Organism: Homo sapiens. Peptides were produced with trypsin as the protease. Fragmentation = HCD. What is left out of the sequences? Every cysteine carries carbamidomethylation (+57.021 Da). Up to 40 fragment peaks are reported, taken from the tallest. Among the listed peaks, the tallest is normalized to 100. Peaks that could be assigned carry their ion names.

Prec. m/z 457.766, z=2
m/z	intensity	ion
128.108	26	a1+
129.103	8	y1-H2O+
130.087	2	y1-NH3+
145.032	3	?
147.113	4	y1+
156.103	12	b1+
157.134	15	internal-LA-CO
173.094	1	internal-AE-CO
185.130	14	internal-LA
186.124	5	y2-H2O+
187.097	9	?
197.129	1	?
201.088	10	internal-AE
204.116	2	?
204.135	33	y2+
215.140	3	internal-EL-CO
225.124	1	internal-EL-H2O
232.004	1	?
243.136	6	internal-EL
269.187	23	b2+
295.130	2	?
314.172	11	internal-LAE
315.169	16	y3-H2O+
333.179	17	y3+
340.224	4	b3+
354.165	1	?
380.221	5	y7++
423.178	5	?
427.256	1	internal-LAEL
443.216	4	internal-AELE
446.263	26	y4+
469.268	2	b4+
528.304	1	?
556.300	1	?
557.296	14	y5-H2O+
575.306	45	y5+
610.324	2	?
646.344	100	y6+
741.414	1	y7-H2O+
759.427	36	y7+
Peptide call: (ac)-LLAELEGK
How sure: 99%
Mods: acetylation on the N-terminus | Calculated mass: 913.5120 Da | Bond coverage: 7 of 7 | Species: Homo sapiens | Residues the ladder does not order: none